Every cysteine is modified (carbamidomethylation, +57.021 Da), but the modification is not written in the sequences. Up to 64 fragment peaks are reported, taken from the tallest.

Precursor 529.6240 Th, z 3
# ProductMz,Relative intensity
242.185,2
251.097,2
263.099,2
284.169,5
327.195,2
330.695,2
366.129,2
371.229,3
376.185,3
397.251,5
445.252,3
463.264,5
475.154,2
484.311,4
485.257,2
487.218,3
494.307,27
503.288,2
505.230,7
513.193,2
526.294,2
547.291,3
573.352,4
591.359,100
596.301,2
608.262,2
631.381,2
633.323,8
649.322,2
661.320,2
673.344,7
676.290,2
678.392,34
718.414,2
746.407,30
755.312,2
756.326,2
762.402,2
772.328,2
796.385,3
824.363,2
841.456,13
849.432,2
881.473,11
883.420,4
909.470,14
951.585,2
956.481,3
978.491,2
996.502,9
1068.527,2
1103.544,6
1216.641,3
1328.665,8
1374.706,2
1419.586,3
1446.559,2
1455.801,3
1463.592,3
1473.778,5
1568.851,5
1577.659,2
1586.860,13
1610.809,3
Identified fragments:
mz,ion
284.169,y2
397.251,y3
494.307,y4
591.359,y5
678.392,y6
841.456,y7
956.481,y8
1103.544,y9
1216.641,y10
673.344,y11^2
1473.778,y12
242.185,b2
371.229,b3
484.311,b4
631.381,b5
746.407,b6
909.470,b7
996.502,b8
330.695,y6-H2O^2
1328.665,y11-NH3
978.491,b8-H2O
718.414,a6
881.473,a7
1586.860,p
366.129,internal DYS
376.185,internal LFD
445.252,internal PPLH
505.230,internal ELFD
Top hit: LKELFDYSPPLHK (prob. 0.99)
Mass error: -0.2 ppm; Explained intensity: 78%; Protein match: Bcl-2-associated transcription factor 1 (Bclaf1, Q8K019); Neutral mass: 1585.850 Da

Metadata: Sample source (organism): Mus musculus. Protease for the digest: trypsin. Acquisition was done on timsTOF Pro 2. The peak lists were processed by MaxQuant, which moves fragments of known charge to their 1+ m/z.